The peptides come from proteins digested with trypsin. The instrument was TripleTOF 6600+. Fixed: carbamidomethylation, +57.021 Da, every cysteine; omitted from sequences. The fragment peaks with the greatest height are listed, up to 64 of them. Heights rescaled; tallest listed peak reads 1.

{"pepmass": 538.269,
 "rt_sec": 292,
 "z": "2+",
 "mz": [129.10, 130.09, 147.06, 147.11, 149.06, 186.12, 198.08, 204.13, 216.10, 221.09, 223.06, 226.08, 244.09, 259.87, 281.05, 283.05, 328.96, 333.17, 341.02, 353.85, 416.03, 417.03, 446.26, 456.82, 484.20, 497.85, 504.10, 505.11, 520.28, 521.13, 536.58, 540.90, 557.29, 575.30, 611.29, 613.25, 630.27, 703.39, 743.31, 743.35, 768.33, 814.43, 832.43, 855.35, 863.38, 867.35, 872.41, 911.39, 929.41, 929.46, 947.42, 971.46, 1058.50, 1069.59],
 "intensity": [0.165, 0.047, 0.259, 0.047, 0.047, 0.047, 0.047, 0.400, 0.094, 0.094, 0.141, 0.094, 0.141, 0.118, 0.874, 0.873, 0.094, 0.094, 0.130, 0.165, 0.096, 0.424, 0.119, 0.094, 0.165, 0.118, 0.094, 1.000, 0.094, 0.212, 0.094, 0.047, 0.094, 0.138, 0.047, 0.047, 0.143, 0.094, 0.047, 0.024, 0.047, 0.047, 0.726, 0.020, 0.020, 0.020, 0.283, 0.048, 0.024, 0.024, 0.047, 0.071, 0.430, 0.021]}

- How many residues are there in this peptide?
  The peptide is 9 residues long.

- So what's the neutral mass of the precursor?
  In daltons, 1074.523, from (m/z − 1.00728) × 2.

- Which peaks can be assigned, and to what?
  204.13 y2 | 446.26 y4 | 575.30 y5 | 703.39 y6 | 832.43 y7 | 244.09 b2 | 630.27 b5 | 743.35 b6 | 872.41 b7 | 929.41 b8 | 129.10 y1-H2O | 130.09 y1-NH3 | 186.12 y2-H2O | 557.29 y5-H2O | 814.43 y7-H2O | 226.08 b2-H2O | 484.20 b4-NH3 | 613.25 b5-NH3 | 216.10 a2

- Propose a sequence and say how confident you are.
  NEEKELEGK
Certainty: 0.99

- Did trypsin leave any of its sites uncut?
  n = 1; after K4.